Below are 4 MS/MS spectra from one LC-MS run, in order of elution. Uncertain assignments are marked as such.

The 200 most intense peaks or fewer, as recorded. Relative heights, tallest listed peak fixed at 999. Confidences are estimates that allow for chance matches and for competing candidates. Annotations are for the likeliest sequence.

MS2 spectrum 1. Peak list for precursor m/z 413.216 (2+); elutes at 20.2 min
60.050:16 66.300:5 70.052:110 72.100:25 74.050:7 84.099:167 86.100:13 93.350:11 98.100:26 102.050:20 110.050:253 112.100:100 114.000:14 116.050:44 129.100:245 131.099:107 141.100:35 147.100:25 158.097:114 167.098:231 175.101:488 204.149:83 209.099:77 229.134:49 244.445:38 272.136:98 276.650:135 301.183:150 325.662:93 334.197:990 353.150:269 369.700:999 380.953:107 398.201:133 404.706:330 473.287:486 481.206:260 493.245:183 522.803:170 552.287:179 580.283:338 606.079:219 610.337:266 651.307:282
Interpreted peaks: no assignments
Interpretation: unidentified

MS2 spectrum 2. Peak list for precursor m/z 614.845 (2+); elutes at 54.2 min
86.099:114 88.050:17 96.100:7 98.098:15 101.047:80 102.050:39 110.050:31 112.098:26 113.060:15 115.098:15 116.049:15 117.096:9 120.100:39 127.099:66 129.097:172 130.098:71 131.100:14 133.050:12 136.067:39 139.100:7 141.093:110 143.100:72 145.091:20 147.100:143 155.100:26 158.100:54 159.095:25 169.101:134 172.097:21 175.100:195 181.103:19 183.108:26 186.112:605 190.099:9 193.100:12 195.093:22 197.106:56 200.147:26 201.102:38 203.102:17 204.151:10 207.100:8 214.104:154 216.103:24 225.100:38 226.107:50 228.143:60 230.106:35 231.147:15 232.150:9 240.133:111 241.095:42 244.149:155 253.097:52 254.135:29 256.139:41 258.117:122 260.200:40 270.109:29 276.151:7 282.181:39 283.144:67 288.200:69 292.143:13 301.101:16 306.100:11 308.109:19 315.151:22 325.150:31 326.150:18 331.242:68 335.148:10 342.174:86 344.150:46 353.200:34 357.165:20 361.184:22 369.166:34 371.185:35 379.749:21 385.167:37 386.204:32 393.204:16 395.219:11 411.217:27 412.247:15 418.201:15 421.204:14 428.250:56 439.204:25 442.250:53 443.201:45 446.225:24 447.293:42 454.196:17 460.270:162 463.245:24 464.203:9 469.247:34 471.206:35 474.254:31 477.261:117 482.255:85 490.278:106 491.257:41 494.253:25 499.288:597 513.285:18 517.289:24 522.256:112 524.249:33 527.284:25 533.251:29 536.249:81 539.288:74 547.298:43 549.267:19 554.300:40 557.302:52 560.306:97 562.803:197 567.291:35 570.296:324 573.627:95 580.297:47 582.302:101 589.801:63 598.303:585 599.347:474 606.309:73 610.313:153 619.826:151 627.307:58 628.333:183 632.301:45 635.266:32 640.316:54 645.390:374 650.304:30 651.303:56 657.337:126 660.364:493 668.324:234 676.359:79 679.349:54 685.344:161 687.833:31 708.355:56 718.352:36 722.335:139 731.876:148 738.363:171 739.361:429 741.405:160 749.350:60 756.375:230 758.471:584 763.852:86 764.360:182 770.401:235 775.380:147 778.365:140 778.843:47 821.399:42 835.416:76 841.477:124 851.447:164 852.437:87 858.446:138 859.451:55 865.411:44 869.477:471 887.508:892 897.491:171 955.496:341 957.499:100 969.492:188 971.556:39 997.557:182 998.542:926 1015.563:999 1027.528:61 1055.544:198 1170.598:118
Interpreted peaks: y2 +IK at 260.200 | y4 +EA at 460.270 | y5 +K(+57.02) at 645.390 | y6 +L at 758.471 | y7 +E at 887.508 | y8 +Q at 1015.563 | b3 +NVQ at 342.174 | b8 at 969.492 | y8-18 at 997.557 | y8-17 at 998.542 | y8-18(2+) at 499.288 | b3-17 at 325.150 | b4-17 at 454.196 | ELK(+57.02) internal at 428.250 | imm L/I at 86.099
Interpretation: NVQELK(+57.02)EAIK (medium, 65%); or NVQELKE(+57.02)AIK (very low, 5%); or anything else (very low, 30%)

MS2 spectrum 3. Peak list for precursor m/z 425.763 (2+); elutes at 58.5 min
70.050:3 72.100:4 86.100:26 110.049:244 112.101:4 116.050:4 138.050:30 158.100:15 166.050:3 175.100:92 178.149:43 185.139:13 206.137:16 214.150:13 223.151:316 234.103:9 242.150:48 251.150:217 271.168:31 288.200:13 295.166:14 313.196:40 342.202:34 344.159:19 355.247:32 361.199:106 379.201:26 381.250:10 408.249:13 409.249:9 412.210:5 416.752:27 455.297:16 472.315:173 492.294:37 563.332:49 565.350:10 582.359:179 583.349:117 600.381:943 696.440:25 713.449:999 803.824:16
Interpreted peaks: no assignments
Interpretation: unidentified

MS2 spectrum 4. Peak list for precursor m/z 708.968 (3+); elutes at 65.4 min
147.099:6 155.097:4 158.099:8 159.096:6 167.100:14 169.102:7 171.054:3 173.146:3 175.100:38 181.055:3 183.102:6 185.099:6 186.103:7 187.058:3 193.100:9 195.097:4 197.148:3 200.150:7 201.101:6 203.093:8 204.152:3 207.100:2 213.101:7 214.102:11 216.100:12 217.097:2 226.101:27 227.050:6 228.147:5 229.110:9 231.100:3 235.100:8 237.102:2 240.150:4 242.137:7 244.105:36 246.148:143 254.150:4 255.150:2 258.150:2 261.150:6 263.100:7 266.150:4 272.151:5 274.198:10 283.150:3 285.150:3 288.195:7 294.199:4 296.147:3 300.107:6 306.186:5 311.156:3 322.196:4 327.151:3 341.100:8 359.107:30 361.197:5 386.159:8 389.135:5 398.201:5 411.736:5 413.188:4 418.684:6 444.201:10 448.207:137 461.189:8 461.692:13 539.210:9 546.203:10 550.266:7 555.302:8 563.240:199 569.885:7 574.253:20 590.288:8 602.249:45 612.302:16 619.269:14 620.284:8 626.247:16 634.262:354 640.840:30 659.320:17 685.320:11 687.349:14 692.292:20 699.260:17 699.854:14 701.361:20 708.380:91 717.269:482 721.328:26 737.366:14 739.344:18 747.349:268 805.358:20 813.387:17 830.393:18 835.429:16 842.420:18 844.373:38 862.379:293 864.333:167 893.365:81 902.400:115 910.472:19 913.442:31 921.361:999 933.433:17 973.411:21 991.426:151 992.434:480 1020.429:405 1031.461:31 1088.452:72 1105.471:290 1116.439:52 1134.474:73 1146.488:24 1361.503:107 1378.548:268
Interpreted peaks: y4 at 448.207 | y5 +D at 563.240 | y6 +A at 634.262 | y7 +L at 747.349 | y8 +D at 862.379 | y9 +E at 991.426 | y10 +N at 1105.471 | b4(2+) at 237.102 | b5 +E at 602.249 | b6 +D at 717.269 | b7 +F at 864.333 | b8 +G at 921.361 | b8(2+) at 461.189 | b9 +V at 1020.429 | b10 +N at 1134.474 | b12 +ED at 1378.548 | y4-17(2+) at 216.100 | y5-17 at 546.203 | y8-18 at 844.373 | y9-18 at 973.411 | y10-17 at 1088.452 | b6-18 at 699.260 | b10-18 at 1116.439 | b12-17 at 1361.503 | a5 at 574.253 | a8 at 893.365 | a9 at 992.434 | DF internal at 263.100
Interpretation: (+57.02)-GDRSEDFGVNEDLADSDAR (medium, 65%); or anything else (very low, 35%)

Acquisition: Species sampled: Homo sapiens. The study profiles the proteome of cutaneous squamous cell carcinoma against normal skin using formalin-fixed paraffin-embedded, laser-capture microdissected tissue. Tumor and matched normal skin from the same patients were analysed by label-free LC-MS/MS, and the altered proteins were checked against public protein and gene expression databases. Peptides were generated by digestion with trypsin. Mass spectrometer used: LTQ Orbitrap.